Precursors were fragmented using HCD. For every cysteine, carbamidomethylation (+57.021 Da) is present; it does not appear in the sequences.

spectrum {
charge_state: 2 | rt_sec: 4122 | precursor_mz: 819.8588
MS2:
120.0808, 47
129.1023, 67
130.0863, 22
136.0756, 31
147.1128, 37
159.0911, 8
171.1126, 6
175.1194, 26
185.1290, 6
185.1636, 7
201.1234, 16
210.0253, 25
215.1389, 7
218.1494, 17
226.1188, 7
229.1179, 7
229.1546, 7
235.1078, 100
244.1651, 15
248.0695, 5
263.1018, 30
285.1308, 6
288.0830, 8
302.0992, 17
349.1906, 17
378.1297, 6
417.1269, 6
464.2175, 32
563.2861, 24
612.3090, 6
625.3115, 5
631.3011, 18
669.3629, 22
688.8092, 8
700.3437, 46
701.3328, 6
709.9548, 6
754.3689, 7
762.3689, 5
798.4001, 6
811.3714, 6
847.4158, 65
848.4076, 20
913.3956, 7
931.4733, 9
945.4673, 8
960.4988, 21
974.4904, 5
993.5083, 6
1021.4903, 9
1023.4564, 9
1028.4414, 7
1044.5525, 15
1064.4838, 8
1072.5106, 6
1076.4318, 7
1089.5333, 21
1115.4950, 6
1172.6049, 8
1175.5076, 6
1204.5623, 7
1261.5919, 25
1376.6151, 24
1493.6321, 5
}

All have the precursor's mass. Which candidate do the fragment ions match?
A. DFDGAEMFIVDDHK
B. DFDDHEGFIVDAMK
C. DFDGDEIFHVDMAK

Choice C, DFDGDEIFHVDMAK. Matched b and y ions stand at 8 for A, 12 for B and 18 for C.

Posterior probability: 0.99
Fragment matches:
imm F 120.0808
y1-H2O 129.1023
y1-NH3 130.0863
y1 147.1128
y2-NH3 201.1234
y2 218.1494
a2 235.1078
b2 263.1018
internal-DGD 288.0830
internal-GDE 302.0992
y3 349.1906
b3 378.1297
internal-DGDE 417.1269
y4 464.2175
y5 563.2861
y11^2 631.3011
y12^2 688.8092
y6 700.3437
y7 847.4158
y8 960.4988
y9-NH3 1072.5106
b9 1076.4318
y9 1089.5333
b10 1175.5076
y10 1204.5623
y11 1261.5919
y12 1376.6151